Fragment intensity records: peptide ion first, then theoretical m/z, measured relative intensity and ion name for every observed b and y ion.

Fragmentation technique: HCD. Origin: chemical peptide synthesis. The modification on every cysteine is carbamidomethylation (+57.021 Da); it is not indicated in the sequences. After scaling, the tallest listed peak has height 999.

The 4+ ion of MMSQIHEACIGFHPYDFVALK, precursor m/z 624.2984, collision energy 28
147.113 93 y1
260.197 50 y2
263.088 105 b2
331.234 37 y3
350.120 7 b3
429.186 5 b7^2
430.302 7 y4
476.761 119 y8^2
545.290 58 y9^2
577.371 38 y5
618.824 5 y10^2
635.310 105 y16^3
647.335 47 y11^2
673.005 67 y17^3
703.877 33 y12^2
715.691 34 y18^3
744.702 999 y19^3
783.360 34 b20^3
783.892 32 y13^2
788.382 657 y20^3
819.411 93 y14^2
855.461 26 y7
883.932 113 y15^2
901.894 32 b15^2
952.514 326 y8
1009.004 61 y17^2
1032.942 26 b17^2
1082.476 8 b18^2
1089.573 20 y9
1117.995 7 b19^2
1405.606 5 b12

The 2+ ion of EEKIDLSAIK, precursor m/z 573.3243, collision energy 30
147.113 714 y1
259.092 94 b2
260.197 278 y2
331.234 109 y3
387.187 122 b3
418.266 203 y4
443.729 13 b8^2
444.282 748 y8^2
500.271 262 b4
508.803 164 y9^2
531.350 355 y5
615.298 67 b5
646.377 999 y6
728.383 23 b6
759.461 882 y7
886.452 163 b8
887.556 320 y8
999.536 136 b9

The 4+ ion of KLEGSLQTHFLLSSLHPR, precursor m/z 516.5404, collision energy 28
175.119 134 y1
205.119 365 y3^2
242.186 122 b2
261.661 106 y4^2
272.172 999 y2
305.177 99 y5^2
348.693 200 y6^2
371.229 90 b3
378.716 24 b7^2
402.896 171 y10^3
405.235 140 y7^2
409.231 792 y3
429.240 36 b8^2
436.579 110 y11^3
461.777 115 y8^2
479.265 26 y12^3
497.769 203 b9^2
515.282 85 b5
516.960 775 y13^3
522.315 216 y4
535.311 270 y9^2
545.970 59 y14^3
564.978 167 y15^3
571.304 261 b10^2
597.997 170 b16^3
603.841 278 y10^2
607.992 306 y16^3
609.347 274 y5
627.846 394 b11^2
645.686 373 y17^3
654.365 276 y11^2
684.388 321 b12^2
696.379 534 y6
718.394 151 y12^2
727.904 146 b13^2
756.425 94 b7
771.420 203 b14^2
774.936 87 y13^2
809.463 254 y7
818.452 88 y14^2
827.962 112 b15^2
846.963 597 y15^2
857.473 59 b8
911.484 159 y16^2
922.547 80 y8
1069.615 62 y9
1206.674 28 y10

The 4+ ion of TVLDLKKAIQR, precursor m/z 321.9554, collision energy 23
175.119 25 y1
201.123 229 b2
208.634 8 y3^2
244.153 8 y4^2
286.196 898 y7^3
303.178 82 y2
308.200 51 y5^2
314.207 18 b3
324.538 65 y8^3
362.233 999 y9^3
372.248 284 y6^2
395.256 373 y10^3
416.262 46 y3
428.790 322 y7^2
429.234 40 b4
486.303 872 y8^2
487.299 222 y4
542.846 361 y9^2
615.394 124 y5
743.489 16 y6

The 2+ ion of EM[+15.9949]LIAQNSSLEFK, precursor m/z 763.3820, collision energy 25
147.113 39 y1
277.085 239 b2
294.181 120 y2
390.169 302 b3
423.224 63 y3
503.253 117 b4
512.259 15 y9^2
536.308 29 y4
568.801 27 y10^2
574.291 43 b5
623.340 44 y5
625.343 32 y11^2
698.861 20 y12^2
702.349 18 b6
710.372 81 y6
816.392 6 b7
824.415 210 y7
903.424 5 b8
952.473 280 y8
1023.511 999 y9
1103.540 6 b10
1136.595 250 y10
1249.679 216 y11

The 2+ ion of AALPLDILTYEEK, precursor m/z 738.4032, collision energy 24
143.081 42 b2
147.113 38 y1
256.166 105 b3
276.155 27 y2
353.218 27 b4
466.302 17 b5
568.261 24 y4
581.329 19 b6
610.824 999 y10^2
667.366 250 y11^2
669.309 62 y5
782.393 75 y6
895.477 28 y7
1010.504 99 y8
1123.588 36 y9
1220.641 426 y10

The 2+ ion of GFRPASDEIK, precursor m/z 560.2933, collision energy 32
147.113 548 y1
205.097 24 b2
260.197 321 y2
361.198 129 b3
366.177 30 b7^2
380.198 14 y7^2
389.239 53 y3
430.698 70 b8^2
458.248 8 y8^2
458.251 8 b4
487.241 14 b9^2
504.266 10 y4
529.288 51 b5
616.320 41 b6
731.347 417 b7
759.388 126 y7
860.390 999 b8
973.474 249 b9